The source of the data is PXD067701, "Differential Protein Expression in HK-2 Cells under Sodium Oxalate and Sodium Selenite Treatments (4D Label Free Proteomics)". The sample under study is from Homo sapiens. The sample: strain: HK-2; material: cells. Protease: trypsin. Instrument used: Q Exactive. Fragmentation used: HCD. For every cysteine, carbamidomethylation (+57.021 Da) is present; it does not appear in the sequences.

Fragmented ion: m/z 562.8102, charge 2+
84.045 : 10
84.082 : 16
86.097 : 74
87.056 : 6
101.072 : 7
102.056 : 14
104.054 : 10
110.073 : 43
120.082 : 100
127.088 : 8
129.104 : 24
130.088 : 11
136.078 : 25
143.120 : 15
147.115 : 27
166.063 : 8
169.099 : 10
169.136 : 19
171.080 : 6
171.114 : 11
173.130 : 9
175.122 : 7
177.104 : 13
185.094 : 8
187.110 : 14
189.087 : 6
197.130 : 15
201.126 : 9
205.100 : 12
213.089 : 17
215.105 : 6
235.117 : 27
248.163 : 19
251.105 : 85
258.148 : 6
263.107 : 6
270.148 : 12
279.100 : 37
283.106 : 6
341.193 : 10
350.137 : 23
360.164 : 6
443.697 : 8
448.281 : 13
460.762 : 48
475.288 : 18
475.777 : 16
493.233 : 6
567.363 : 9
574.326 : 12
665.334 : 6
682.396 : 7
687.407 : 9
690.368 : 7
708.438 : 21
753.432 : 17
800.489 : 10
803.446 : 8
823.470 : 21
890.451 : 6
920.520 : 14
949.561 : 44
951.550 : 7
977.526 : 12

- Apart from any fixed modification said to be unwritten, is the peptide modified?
  No modification to report.

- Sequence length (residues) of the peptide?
  10 amino acid residues.

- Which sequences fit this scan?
  FGPDFITVTK (0.99)

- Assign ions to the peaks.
  imm(F): 120.082
imm(L/I): 86.097
y8^2: 460.762
y1: 147.115
y1-H2O: 129.104
y7: 823.470
y6: 708.438
y2: 248.163
imm(K-NH3): 84.082
y8: 920.520
y4: 448.281
a2: 177.104
y9: 977.526
b2: 205.100
y1-NH3: 130.088

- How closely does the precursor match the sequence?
  Calculation gives m/z 562.8030, hence an error of +12.9 ppm.

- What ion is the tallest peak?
  m/z 120.082 is labelled imm(F), which refers to the immonium ion of phenylalanine.